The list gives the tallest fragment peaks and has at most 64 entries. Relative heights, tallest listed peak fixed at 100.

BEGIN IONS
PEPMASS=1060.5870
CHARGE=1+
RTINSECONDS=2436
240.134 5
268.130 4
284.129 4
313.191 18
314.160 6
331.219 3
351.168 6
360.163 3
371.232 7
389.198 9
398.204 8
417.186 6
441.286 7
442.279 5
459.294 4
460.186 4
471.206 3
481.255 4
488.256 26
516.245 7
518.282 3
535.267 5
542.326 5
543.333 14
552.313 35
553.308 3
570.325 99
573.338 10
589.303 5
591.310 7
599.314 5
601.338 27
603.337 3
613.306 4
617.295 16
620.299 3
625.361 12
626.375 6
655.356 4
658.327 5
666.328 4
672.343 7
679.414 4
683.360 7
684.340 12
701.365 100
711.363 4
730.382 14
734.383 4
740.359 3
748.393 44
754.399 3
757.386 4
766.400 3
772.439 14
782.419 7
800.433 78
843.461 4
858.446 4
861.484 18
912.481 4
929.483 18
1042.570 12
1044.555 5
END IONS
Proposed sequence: AQIKEMVEL (confidence 0.99)
PTMs: none | Chemical formula: C46H81N11O15S | Calculated monoisotopic mass: 1059.5634 Da | Mass error: +15.4 ppm | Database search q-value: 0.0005 | Protein match: Transitional endoplasmic reticulum ATPase (VCP, P55072) | Protein positions: 214-222 | Organism: Homo sapiens | Precursor neutral mass: 1059.580 Da
Marked peaks: b3 = 313.191; int(EMV) = 360.163; int(IKE) = 371.232; b4 = 441.286; int(KEMV) = 488.256; a5 = 542.326; b5-18 = 552.313; b5-17 = 553.308; b5 = 570.325; y5 = 620.299; b6-18 = 683.360; b6-17 = 684.340; b6 = 701.365; y6-18 = 730.382; y6 = 748.393; a7 = 772.439; b7-18 = 782.419; b7 = 800.433; y7-18 = 843.461; y7 = 861.484; b8 = 929.483; precursor-18 = 1042.570

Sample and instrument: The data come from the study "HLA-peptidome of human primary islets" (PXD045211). Organism of origin: Homo sapiens. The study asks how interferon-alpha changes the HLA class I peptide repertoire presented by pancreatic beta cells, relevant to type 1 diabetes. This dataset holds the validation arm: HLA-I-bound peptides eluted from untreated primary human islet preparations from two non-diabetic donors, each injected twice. Conditions of this sample: material: pancreatic islets; clinical group: non-diabetic donor; treatment: none (untreated); extract: HLA class I-bound peptides (W6/32 immunoprecipitation). Protease: none. MS instrument: timsTOF SCP.